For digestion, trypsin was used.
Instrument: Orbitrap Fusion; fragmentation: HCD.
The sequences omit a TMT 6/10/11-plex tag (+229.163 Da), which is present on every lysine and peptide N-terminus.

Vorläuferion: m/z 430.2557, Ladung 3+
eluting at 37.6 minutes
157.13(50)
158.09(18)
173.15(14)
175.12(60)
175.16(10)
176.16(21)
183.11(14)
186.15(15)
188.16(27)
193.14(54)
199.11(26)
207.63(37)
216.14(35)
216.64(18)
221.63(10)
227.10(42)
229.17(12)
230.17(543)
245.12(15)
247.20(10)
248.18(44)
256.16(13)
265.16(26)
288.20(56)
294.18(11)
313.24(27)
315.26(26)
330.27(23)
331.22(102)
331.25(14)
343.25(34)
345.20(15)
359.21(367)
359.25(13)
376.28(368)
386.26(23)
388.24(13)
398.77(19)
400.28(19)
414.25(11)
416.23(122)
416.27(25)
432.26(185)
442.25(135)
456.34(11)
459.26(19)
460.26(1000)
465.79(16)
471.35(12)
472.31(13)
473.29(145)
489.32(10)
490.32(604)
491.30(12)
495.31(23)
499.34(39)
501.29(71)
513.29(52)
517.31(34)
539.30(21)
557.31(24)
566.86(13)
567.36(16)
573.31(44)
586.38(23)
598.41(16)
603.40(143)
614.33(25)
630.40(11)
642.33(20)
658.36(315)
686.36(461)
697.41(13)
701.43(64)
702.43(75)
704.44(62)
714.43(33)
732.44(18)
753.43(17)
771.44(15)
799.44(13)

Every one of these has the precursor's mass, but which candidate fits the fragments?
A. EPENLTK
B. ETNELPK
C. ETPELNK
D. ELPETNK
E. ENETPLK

Answer: C
Match counts for b and y ions: 4 for A, 4 for B, 9 for C, 5 for D and 3 for E.

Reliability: 99%
Marked peaks:
- int. TP, 199.11
- int. PE, 227.10
- whole tag, 230.17
- a(1), 331.22
- b(1), 359.21
- y(1)-NH3, 359.25
- y(1), 376.28
- a(2), 432.26
- b(2)-H2O, 442.25
- b(2), 460.26
- y(2)-H2O, 472.31
- y(2)-NH3, 473.29
- y(2), 490.32
- b(3)-H2O, 539.30
- b(3), 557.31
- y(3)-NH3, 586.38
- y(3), 603.40
- a(4), 658.36
- b(4), 686.36
- y(4)-H2O, 714.43
- y(4), 732.44
- a(5), 771.44
- b(5), 799.44